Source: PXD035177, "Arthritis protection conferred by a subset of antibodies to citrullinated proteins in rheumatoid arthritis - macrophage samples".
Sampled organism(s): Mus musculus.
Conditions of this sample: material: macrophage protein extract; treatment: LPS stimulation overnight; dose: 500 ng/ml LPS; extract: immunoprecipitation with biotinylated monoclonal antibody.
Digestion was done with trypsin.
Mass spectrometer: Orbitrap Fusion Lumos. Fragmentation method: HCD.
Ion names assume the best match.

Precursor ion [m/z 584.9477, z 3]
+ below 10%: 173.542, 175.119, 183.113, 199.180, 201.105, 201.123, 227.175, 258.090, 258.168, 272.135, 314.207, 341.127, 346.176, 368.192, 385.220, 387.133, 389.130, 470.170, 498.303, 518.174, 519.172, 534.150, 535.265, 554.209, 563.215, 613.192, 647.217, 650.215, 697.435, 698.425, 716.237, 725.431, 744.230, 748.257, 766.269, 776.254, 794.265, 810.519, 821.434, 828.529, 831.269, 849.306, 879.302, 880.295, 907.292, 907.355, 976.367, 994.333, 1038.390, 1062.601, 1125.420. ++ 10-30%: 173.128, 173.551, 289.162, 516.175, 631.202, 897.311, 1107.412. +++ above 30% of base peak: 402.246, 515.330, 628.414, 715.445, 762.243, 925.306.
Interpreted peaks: 175.119 (y1) | 289.162 (y2) | 402.246 (y3) | 515.330 (y4) | 258.168 (y4(2+)) | 628.414 (y5) | 715.445 (y6) | 828.529 (y7) | 389.130 (b3) | 518.174 (b4) | 647.217 (b5) | 762.243 (b6) | 925.306 (b7) | 1038.390 (b8) | 1125.420 (b9) | 272.135 (y2-NH3) | 385.220 (y3-NH3) | 498.303 (y4-NH3) | 697.435 (y6-H2O) | 698.425 (y6-NH3) | 810.519 (y7-H2O) | 744.230 (b6-H2O) | 907.292 (b7-H2O) | 1107.412 (b9-H2O) | 201.105 (a2) | 897.311 (a7) | 173.128 (int(LS-CO)) | 183.113 (int(LS-H2O)) | 199.180 (int(LI-CO)) | 201.123 (int(LS)) | 227.175 (int(LI)) | 258.090 (int(PC(+57.02))) | 314.207 (int(LSL)) | 387.133 (int(PC(+57.02)T(+27.99))) | 516.175 (int(PC(+57.02)T(+27.99)E)) | 534.150 (int(C(+57.02)T(+27.99)ED)) | 631.202 (int(PC(+57.02)T(+27.99)ED)) | 794.265 (int(PC(+57.02)T(+27.99)EDY))
Assignment: MPC(+57.02)T(+27.99)EDYLSLILNR
Est. probability: 0.60
Alternative assignments: (+27.99)-MPC(+57.02)TEDYLSLILNR (0.30)
These differ only in where the modification sits.
From protein: Albumin (ALB, P02769)